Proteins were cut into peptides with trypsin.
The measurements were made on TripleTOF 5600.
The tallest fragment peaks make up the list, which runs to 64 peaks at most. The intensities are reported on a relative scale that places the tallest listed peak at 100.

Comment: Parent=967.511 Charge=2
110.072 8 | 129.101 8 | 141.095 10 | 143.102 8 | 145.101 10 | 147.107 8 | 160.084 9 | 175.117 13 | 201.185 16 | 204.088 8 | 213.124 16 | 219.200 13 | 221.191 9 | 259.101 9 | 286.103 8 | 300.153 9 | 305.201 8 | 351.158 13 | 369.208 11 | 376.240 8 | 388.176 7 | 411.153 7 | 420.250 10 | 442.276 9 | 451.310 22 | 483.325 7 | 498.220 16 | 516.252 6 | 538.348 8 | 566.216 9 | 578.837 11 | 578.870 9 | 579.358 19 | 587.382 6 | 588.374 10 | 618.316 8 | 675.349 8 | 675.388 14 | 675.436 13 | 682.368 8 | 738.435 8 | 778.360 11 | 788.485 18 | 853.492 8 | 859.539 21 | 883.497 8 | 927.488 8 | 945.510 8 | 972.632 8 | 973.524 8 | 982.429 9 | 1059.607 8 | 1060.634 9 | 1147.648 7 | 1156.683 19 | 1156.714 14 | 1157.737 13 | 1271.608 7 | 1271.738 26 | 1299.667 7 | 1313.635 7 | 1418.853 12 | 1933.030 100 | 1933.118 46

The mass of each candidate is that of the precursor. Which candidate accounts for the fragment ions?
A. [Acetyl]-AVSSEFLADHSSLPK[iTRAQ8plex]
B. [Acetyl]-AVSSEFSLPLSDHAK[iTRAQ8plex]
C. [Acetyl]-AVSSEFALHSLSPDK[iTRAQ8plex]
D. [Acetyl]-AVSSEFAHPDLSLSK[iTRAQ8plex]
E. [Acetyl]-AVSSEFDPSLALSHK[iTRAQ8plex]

[Acetyl]-AVSSEFDPSLALSHK[iTRAQ8plex] (E).

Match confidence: firm
Identified fragments:
- 451.310: y1
- 588.374: y2
- 788.485: y4
- 859.539: y5
- 972.632: y6
- 1156.714: y8
- 1271.738: y9
- 213.124: b2
- 300.153: b3
- 498.220: b5-H2O
- 110.072: imm(H)